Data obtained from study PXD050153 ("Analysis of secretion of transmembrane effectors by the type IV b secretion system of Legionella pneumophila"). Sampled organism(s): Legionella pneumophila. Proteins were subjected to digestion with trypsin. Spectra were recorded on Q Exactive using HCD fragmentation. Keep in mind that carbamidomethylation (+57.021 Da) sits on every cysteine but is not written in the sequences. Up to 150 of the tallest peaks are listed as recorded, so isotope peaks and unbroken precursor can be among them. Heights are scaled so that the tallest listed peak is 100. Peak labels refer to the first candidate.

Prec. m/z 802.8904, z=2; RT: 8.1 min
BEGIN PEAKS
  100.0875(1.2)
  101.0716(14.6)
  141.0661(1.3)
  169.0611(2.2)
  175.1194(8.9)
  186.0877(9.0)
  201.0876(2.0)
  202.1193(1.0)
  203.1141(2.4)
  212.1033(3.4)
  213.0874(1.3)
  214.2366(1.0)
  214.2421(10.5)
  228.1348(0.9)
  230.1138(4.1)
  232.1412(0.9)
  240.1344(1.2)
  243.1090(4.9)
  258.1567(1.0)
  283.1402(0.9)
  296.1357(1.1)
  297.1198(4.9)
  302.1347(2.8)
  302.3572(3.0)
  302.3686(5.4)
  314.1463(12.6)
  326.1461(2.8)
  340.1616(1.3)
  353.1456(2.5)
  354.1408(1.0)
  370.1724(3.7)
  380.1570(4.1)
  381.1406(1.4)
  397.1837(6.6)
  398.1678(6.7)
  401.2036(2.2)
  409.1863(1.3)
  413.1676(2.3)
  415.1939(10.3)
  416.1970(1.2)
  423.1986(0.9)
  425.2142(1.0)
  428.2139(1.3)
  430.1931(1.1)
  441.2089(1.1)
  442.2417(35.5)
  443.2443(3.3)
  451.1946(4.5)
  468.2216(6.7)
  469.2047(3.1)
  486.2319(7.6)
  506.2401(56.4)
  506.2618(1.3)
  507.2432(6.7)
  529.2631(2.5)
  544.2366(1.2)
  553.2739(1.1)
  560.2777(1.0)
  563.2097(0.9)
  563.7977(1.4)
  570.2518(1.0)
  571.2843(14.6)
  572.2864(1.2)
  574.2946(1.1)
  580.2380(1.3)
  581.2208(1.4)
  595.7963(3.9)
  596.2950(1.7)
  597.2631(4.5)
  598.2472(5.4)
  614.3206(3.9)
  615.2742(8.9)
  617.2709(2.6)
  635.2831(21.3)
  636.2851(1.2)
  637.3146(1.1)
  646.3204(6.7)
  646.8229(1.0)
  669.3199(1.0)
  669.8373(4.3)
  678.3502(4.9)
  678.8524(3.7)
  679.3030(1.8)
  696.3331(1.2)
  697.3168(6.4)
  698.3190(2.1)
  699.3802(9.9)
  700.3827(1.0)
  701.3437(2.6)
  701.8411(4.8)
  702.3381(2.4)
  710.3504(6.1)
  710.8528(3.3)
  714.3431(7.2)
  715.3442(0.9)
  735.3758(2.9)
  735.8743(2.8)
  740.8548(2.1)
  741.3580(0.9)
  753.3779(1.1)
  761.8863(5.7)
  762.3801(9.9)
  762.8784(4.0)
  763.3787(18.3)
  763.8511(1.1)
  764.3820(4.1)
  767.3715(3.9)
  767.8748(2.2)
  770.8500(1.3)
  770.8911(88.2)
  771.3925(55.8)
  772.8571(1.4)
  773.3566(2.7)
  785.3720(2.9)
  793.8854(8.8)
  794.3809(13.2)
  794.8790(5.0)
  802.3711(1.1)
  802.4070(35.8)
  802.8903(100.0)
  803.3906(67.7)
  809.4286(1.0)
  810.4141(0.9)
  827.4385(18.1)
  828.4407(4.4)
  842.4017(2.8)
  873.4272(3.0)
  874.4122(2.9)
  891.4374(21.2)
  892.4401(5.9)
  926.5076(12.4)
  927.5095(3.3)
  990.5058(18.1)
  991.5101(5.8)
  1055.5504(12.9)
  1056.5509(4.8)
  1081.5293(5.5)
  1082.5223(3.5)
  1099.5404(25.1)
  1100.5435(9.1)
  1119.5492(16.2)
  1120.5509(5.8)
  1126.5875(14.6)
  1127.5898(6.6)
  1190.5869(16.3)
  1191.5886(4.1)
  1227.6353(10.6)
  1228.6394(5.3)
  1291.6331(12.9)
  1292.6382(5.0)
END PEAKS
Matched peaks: y1 at 175.1194, y3 at 409.1863, y4 at 506.2401, y5 at 635.2831, y6 at 763.3787, y7 at 891.4374, y8 at 990.5058, y9 at 1119.5492, y9++ at 560.2777, y10 at 1190.5869, y10++ at 595.7963, y11 at 1291.6331, y11++ at 646.3204, y12++ at 710.3504, y13++ at 767.3715, b2 at 186.0877, b3 at 314.1463, b4 at 415.1939, b5 at 486.2319, b6 at 615.2742, b7 at 714.3431, b8 at 842.4017, b10 at 1099.5404, y2-CH4SO at 258.1567, y4-CH4SO at 442.2417, y5-CH4SO at 571.2843, y5-H2O at 617.2709, y6-CH4SO at 699.3802, y7-CH4SO at 827.4385, y7-H2O at 873.4272, y7-NH3 at 874.4122, y8-CH4SO at 926.5076, y9-CH4SO at 1055.5504, y10-CH4SO at 1126.5875, y10-CH4SO++ at 563.7977, y11-CH4SO at 1227.6353, y11-CH4SO++ at 614.3206, y11-H2O++ at 637.3146, y12-CH4SO++ at 678.3502, y12-H2O++ at 701.3437, y12-NH3++ at 701.8411, y13-CH4SO++ at 735.3758, b2-NH3 at 169.0611, b3-H2O at 296.1357, b3-NH3 at 297.1198, b4-H2O at 397.1837, b4-NH3 at 398.1678, b5-H2O at 468.2216, b5-NH3 at 469.2047, b6-H2O at 597.2631, b6-NH3 at 598.2472, b7-H2O at 696.3331, b7-NH3 at 697.3168, b10-H2O at 1081.5293, precursor-CH4SO++ at 770.8911, precursor-H2O++ at 793.8854, precursor-NH3++ at 794.3809, precursor++ at 802.8903, internal AE at 201.0876, internal QT-CO at 202.1193, internal QT-H2O at 212.1033, internal VQ at 228.1348, internal QT at 230.1138, internal NQ at 243.1090, internal TAE at 302.1347, internal TAEV at 401.2036, internal AEVQ at 428.2139, internal QTAE at 430.1931, imm. Q at 101.0716, b4 13C at 416.1970, y4-CH4SO 13C at 443.2443, y4 13C at 507.2432, y5-CH4SO 13C at 572.2864, y10++ 13C at 596.2950, y5 13C at 636.2851, y11++ 13C at 646.8229, y12-CH4SO++ 13C at 678.8524, b7-NH3 13C at 698.3190, y6-CH4SO 13C at 700.3827, y12-NH3++ 13C at 702.3381, y12++ 13C at 710.8528, b7 13C at 715.3442, y13-CH4SO++ 13C at 735.8743, y6 13C at 764.3820, y13++ 13C at 767.8748, precursor-CH4SO++ 13C at 771.3925, precursor-NH3++ 13C at 794.8790, precursor++ 13C at 803.3906, y7-CH4SO 13C at 828.4407, y7 13C at 892.4401, y8-CH4SO 13C at 927.5095, y8 13C at 991.5101, y9-CH4SO 13C at 1056.5509, b10 13C at 1100.5435, y9 13C at 1120.5509, y10-CH4SO 13C at 1127.5898, y10 13C at 1191.5886, y11-CH4SO 13C at 1228.6394, y11 13C at 1292.6382
Matches:
- ANQTAEVQKEPSM(ox)R	firm
Calculated mass: 1603.7624 Da | Backbone bonds with an ion: 12 of 13 | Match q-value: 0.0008 | Source protein: Dihydrolipoyllysine-residue succinyltransferase component of 2-oxoglutarate dehydrogenase complex (sucB, Q5ZY40)